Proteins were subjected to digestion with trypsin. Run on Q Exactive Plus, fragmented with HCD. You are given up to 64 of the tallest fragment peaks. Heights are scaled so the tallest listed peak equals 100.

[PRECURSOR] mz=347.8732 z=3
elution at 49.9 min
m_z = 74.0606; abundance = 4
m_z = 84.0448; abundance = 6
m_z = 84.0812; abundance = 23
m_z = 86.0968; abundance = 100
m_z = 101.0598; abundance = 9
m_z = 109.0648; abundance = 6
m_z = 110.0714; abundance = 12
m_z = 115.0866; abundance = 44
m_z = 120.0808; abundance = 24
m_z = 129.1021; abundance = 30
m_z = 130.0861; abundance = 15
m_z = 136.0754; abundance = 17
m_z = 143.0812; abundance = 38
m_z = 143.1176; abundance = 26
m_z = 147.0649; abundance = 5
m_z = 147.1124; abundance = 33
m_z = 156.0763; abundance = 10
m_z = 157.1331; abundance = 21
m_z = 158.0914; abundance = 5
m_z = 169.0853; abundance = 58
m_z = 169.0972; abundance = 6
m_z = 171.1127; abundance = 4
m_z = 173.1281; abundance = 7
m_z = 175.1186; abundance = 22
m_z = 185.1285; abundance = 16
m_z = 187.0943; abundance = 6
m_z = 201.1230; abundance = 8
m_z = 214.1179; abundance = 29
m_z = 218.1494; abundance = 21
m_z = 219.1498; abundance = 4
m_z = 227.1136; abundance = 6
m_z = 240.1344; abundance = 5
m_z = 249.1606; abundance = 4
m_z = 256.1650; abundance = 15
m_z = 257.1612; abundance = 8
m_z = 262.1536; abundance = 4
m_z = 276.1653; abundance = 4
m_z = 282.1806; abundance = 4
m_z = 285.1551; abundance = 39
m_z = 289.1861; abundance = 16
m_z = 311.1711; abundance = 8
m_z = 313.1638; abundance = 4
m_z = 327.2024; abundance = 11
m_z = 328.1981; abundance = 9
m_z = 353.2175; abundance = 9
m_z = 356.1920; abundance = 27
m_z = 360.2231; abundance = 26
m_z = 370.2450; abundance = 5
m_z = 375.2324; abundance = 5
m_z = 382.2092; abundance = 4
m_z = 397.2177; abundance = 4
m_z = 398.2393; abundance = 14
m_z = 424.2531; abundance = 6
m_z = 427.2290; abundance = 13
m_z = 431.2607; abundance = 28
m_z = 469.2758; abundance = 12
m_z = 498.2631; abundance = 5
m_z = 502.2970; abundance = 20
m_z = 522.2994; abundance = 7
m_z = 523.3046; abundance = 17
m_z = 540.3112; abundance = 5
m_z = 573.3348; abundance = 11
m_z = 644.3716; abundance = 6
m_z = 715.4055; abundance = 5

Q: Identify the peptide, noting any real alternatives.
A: AAIAAAAAAAAAK, confident, 99%

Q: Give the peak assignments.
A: 74.0606 = y1++, 84.0812 = immonium K-NH3, 86.0968 = immonium L/I, 115.0866 = a2+, 129.1021 = y1-H2O+, 130.0861 = y1-NH3+, 143.0812 = b2+, 147.1124 = y1+, 157.1331 = int(AI-CO), 185.1285 = int(AI), 201.1230 = y2-NH3+, 214.1179 = int(AAA), 218.1494 = y2+, 256.1650 = b3+, 285.1551 = int(AAAA), 289.1861 = y3+, 327.2024 = b4+, 360.2231 = y4+, 370.2450 = a5+, 398.2393 = b5+, 431.2607 = y5+, 469.2758 = b6+, 502.2970 = y6+, 522.2994 = b7-H2O+, 540.3112 = b7+, 573.3348 = y7+, 644.3716 = y8+, 715.4055 = y9+

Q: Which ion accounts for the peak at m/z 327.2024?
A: m/z: 327.2024 | Ion: b4+ | Description: the first 4 residues (AAIA), charge 1+

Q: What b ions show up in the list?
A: b2, b3, b4, b5, b6 and b7.

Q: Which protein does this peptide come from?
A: Large ribosomal subunit protein eL14 (Rpl14, Q9CR57), residues 148 to 160.

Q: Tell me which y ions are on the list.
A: y1, y2, y3, y4, y5, y6, y7, y8 and y9.